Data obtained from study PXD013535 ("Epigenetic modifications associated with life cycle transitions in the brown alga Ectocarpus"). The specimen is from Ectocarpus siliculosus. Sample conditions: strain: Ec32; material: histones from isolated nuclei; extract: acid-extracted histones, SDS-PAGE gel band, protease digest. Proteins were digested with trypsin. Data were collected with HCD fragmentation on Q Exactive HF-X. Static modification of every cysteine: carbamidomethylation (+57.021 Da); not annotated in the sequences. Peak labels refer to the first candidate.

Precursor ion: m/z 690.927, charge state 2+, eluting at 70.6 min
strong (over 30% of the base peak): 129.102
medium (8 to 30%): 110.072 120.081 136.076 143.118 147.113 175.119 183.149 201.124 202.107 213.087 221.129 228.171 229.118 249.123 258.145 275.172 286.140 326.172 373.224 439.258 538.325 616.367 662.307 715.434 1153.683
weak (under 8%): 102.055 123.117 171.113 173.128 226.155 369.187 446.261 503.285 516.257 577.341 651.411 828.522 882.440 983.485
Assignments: y_1 147.113, y_2 275.172, y_4 503.285, y_5 616.367, y_6 715.434, y_7 828.522, y_10 1153.683, y_10^2+ 577.341, b_2 228.171, y_1-H2O 129.102, y_2-NH3 258.145, internal-PDI 326.172, internal-PDIL 439.258, internal-PDILV 538.325, internal-PDILVI 651.411
Sequence: KVPDILVIIDQK (confidence 0.99)
Modifications: none
Chemical formula: C64H113N15O18
Cleavages seen: 7 of 11
Source protein: Small ribosomal subunit protein uS2c (rps2, D1J790)
Protein's organism: Ectocarpus siliculosus
Order taken from the database: K1-V2, P3-I5, I9-D10